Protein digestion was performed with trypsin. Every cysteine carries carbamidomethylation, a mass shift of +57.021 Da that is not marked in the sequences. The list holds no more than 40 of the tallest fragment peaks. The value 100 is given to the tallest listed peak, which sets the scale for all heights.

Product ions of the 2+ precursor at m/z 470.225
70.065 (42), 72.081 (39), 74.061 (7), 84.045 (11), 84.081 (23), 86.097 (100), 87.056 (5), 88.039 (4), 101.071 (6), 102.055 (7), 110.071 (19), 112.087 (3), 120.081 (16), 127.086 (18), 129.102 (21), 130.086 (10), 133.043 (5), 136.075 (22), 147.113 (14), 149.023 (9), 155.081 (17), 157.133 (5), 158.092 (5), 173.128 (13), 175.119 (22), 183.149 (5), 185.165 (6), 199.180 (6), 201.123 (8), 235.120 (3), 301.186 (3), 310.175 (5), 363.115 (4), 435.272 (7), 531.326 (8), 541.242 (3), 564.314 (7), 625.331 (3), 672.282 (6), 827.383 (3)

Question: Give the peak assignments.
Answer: 147.113 (y1 +K); 310.175 (y2 +Y); 541.242 (y4 +CA); 672.282 (y5 +M); 155.081 (b2 +GP); 129.102 (y1-H2O); 130.086 (y1-NH3); 127.086 (a2); 363.115 (int(MCA)); 70.065 (P immonium); 84.081 (K-NH3 immonium); 86.097 (L/I immonium); 133.043 (C(cam) immonium); 136.075 (Y immonium)

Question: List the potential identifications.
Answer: GPIMCAYK
How sure: 0.99
Competing matches: none

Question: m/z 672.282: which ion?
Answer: The ion y5 accounts for m/z 672.282: the last 5 residues (MCAYK), charge 1+.

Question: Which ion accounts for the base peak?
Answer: m/z 86.097 is due to L/I immonium, that is, the immonium ion of leucine or isoleucine.